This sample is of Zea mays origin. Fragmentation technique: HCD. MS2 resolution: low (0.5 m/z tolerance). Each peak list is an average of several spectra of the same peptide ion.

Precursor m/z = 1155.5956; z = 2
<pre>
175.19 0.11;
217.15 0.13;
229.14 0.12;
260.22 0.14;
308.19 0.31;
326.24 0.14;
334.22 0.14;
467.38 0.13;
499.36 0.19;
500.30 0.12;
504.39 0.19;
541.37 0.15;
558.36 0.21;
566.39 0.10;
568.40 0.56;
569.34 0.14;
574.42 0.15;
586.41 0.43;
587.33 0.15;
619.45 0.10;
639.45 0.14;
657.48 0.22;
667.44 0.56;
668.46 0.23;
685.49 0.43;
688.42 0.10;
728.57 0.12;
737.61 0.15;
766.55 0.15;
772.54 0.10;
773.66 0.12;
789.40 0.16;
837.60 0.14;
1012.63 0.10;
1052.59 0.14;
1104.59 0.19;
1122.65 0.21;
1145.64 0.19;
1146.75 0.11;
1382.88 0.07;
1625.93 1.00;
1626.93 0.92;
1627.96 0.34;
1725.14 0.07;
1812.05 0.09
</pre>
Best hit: FITHSVPFSEINTAFDLMLK
Est. probability: 99%
Close rivals: none
Modifications: none | Elemental formula: C108H164N24O30S | Matched intensity: 68% | Protein's organism: Zea mays | Order not fixed by the main ion series: F1-H4, P7-E10, N12-T13, L17-M18, L19-K20
Assignments:
260.22	y2
334.22	a3
499.36	b4
504.39	y4
558.36	a5
568.40	b5-18
569.34	b5-18 iso1
574.42	y10-18(2+)
586.41	b5
587.33	b5 iso1
619.45	y5
657.48	a6
667.44	b6-18
668.46	b6-18 iso1
685.49	b6
737.61	b13(2+)
766.55	y6
837.60	y7
1052.59	y9
1145.64	b10
1625.93	y14
1626.93	y14 iso1
1725.14	y15
1812.05	y16